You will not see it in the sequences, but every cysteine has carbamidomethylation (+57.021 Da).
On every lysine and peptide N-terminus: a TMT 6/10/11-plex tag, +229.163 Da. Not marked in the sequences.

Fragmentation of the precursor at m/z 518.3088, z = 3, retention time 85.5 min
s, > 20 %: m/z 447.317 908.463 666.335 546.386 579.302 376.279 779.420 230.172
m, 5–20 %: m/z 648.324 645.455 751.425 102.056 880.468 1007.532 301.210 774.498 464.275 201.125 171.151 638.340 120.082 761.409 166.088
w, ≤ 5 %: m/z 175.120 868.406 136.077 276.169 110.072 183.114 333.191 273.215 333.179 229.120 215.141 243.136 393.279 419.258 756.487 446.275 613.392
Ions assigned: immonium E = 102.056, immonium Y = 136.077, int(SI-H2O) = 183.114, int(SI) = 201.125, int(IE-CO) = 215.141, int(EV) = 229.120, intact tag = 230.172, int(IE) = 243.136, a1 = 273.215, b1 = 301.210, y1 = 376.279, y2 = 447.317, b2 = 464.275, y3 = 546.386, b3 = 579.302, a4 = 638.340, y4 = 645.455, b4-H2O = 648.324, b4 = 666.335, a5 = 751.425, y5-H2O = 756.487, b5-H2O = 761.409, y5 = 774.498, b5 = 779.420, a6 = 880.468, b6 = 908.463, b7 = 1007.532
Proposed peptide: AYDSIEVVAK, 0.99
Elemental formula: C65[13C]8H119N13[15N]2O21; Error: +8.5 ppm; Share of listed intensity explained: 92%; Cleavages seen: 9 of 9; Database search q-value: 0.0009; Protein match: Putative cell wall binding repeat 2-containing protein (Dhaf_4483, B8FWI6); Protein positions: 961-970; Protein's organism: Desulfitobacterium hafniense; Precursor neutral mass: 1551.905 Da; Residues whose order the peaks leave open: none

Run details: The sample was sourced from Desulfitobacterium hafniense DCB-2. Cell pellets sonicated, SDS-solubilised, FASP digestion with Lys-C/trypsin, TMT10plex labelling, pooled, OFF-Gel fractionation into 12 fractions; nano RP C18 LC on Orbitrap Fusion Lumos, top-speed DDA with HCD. The sample: strain: DCB-2; material: cells; extract: OFF-Gel peptide fraction; fraction: 01. Enzyme: trypsin. Setup: Orbitrap Fusion Lumos, HCD.